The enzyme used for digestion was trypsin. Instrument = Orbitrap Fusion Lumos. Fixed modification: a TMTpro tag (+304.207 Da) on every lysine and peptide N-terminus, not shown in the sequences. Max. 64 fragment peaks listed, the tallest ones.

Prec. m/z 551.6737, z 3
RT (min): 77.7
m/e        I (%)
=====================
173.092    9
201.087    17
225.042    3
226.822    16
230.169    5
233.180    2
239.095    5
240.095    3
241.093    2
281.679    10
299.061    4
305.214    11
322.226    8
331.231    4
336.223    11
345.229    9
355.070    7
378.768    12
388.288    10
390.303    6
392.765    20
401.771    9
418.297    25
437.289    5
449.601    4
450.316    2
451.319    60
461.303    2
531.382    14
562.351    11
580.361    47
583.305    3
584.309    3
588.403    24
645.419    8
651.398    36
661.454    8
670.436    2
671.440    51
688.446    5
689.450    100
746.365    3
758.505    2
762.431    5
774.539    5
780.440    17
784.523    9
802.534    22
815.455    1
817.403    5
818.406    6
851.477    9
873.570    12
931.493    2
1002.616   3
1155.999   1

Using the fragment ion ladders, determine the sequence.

Given a precursor m/z of 551.6737 and a charge of 3+, the neutral mass equals 1651.999 Da.

Here is the y series, read from the C-terminus and starting from water plus a proton (19.018):
y1 451.319: +432.301 = K(+304.21)
y2 580.361: +129.042 = E
y3 651.398: +71.037 = A
y4 780.440: +129.042 = E
y5 851.477: +71.037 = A
From the last y ion to the intact peptide (MH+): 801.53 = a stretch that the mass alone does not identify

b ions read from the N-terminal end; the starting point is a proton (1.007):
b1 418.297: +417.290 = L/I with the terminal +304.21
b2 531.382: +113.085 = L/I
b3 588.403: +57.021 = G
b4 689.450: +101.047 = T
b5 802.534: +113.084 = L/I
b6 873.570: +71.036 = A
b7 1002.616: +129.046 = E
The whole peptide (MH+ - H2O) lies 632.38 above the last b ion, matching a stretch that the mass alone does not identify

Record: peptide ILGTIAEAEK, matched; mass 1652.001 Da, calculated. Caveat: nothing in these steps tells L from I.

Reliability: 0.99
Assignments: 173.092 internal AE-CO, 201.087 internal AE, 281.679 y2-H2O++, 305.214 cleaved tag, 390.303 a1+, 418.297 b1+, 451.319 y1+, 531.382 b2+, 562.351 y2-H2O+, 580.361 y2+, 588.403 b3+, 651.398 y3+, 661.454 a4+, 671.440 b4-H2O+, 689.450 b4+, 762.431 y4-H2O+, 774.539 a5+, 780.440 y4+, 784.523 b5-H2O+, 802.534 b5+, 851.477 y5+, 873.570 b6+, 1002.616 b7+